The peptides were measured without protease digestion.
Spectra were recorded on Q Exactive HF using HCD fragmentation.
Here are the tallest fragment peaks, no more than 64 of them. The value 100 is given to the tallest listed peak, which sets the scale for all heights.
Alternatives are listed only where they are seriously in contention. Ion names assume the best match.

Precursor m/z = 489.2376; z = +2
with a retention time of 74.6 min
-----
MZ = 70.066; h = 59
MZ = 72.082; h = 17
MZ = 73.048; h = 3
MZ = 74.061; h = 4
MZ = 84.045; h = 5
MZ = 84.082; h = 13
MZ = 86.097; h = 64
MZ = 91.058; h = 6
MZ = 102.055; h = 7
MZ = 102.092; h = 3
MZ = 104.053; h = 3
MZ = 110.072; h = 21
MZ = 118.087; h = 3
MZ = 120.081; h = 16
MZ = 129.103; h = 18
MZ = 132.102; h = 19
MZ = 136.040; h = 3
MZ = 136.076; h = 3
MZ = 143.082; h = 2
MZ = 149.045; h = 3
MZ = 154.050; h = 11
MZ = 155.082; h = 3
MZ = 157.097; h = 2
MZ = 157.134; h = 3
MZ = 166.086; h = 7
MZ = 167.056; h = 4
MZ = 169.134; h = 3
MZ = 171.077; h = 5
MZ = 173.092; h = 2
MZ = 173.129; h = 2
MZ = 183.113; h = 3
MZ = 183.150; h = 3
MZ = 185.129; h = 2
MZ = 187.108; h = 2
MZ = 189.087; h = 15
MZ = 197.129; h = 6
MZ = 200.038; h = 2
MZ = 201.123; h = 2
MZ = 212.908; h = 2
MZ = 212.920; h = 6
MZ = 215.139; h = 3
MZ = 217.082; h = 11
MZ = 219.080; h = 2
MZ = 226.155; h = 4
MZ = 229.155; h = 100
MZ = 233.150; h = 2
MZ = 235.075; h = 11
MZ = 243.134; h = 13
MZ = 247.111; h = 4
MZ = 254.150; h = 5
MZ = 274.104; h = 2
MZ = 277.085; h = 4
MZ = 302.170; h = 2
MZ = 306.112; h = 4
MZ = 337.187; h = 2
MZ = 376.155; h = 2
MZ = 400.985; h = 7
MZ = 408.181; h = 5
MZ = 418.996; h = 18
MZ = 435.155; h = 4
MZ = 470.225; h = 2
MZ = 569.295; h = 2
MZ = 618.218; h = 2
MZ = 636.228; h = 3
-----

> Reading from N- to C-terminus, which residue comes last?
The residue is leucine or isoleucine (L/I).

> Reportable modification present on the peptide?
Reportable modification: yes; oxidation on M2.

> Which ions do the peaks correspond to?
132.102 is y1; 229.155 is y2; 235.075 is b2; 306.112 is b3; 435.155 is b4; 636.228 is b6; 171.077 is b2-64; 618.218 is b6-18; 173.129 is internal SI-28; 183.113 is internal SI-18; 201.123 is internal SI; 219.080 is internal M[+15.9949]A; 70.066 is Imm-P; 84.045 is Imm-E-18; 86.097 is Imm-L/I; 102.055 is Imm-E; 104.053 is Imm-M

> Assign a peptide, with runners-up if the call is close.
SM[+15.9949]AENSIPL
Conf.: 99%

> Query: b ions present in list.
b2, b3, b4 and b6.

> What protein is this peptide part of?
Forkhead box protein P1 (FOXP1, Q9H334), residues 576 to 584.